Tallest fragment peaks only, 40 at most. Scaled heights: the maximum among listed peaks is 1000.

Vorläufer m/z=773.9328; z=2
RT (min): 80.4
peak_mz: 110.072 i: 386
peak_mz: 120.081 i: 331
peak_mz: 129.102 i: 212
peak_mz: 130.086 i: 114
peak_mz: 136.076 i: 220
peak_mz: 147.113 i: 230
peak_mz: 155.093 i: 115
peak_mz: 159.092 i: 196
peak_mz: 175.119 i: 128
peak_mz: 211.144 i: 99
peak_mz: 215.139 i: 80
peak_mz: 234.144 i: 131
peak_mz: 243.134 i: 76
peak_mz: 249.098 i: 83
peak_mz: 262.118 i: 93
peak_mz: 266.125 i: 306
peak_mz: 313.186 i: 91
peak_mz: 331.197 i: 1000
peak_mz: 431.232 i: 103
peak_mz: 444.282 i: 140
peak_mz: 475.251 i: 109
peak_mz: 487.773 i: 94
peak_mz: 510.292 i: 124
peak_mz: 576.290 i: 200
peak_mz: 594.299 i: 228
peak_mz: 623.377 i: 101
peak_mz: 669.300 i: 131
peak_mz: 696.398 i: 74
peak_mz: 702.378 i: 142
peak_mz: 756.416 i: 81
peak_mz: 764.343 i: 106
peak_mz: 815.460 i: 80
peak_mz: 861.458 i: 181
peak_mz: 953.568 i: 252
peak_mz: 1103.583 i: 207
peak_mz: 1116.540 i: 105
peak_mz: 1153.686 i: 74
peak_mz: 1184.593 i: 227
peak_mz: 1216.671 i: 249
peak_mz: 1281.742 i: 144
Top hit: HQQSIPAVLEIPSK (confidence 0.99)
PTMs: none
Calculated mass: 1545.8515 Da
Error: -0.3 ppm
Explained intensity: 71%
Backbone bonds with an ion: 9 of 13
Protein: V-type proton ATPase subunit F (ATP6V1F, Q16864)
Organism: Homo sapiens
Measured neutral mass: 1545.851 Da
Order not shown by the fragments: H1-Q2, S4-I5, P6-V8
Ions assigned: immonium H = 110.072, y1-H2O = 129.102, y1-NH3 = 130.086, y1 = 147.113, IP internal = 211.144, LE-CO internal = 215.139, y2 = 234.144, LE internal = 243.134, b2-NH3 = 249.098, b2 = 266.125, y3-H2O = 313.186, y3 = 331.197, b8++ = 431.232, y4 = 444.282, b9++ = 487.773, PAVLE internal = 510.292, b5-H2O = 576.290, b5 = 594.299, PAVLEI internal = 623.377, y13-H2O++ = 696.398, b8 = 861.458, y9 = 953.568, b10 = 1103.583, y11 = 1153.686, b11 = 1216.671, y12 = 1281.742

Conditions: The sample under study is from Homo sapiens. Fragmentation was done with HCD.